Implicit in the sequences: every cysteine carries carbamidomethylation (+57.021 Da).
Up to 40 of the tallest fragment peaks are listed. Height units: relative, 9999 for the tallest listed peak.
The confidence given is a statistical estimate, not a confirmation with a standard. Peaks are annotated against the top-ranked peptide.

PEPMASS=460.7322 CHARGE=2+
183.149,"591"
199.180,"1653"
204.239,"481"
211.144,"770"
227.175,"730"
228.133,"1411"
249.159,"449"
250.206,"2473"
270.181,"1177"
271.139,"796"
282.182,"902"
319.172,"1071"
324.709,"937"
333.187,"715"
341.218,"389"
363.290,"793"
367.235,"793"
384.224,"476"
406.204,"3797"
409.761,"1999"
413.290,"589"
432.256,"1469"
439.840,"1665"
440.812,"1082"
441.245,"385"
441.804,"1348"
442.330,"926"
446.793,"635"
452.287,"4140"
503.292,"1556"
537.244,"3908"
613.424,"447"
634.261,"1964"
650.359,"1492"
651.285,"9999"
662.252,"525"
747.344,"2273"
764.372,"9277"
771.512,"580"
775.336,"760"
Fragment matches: 228.133 = internal-LN | 270.181 = b2 | 319.172 = y3 | 384.224 = b3 | 406.204 = y4 | 537.244 = y5 | 634.261 = y6-17 | 651.285 = y6 | 747.344 = y7-17 | 764.372 = y7
Rank 1: (+43.01)-ILNMSSGR
Assignment confidence: 0.99
Modified residues: carbamylation on the N-terminus | Matched intensity: 52% | Cleavages seen: 5 of 7 | From protein: 3-hydroxyisobutyrate dehydrogenase, mitochondrial (HIBADH, P31937) | Protein positions: 243-250 | Measured neutral mass: 919.450 Da

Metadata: Sample species: Homo sapiens. Conditions of this sample: strain: BT-474; material: cultured breast cancer cells; extract: full proteome, hydrophilic strong anion exchange fractionation; fraction: 1. Peptides were generated by digestion with trypsin. Fragment ions were generated by HCD.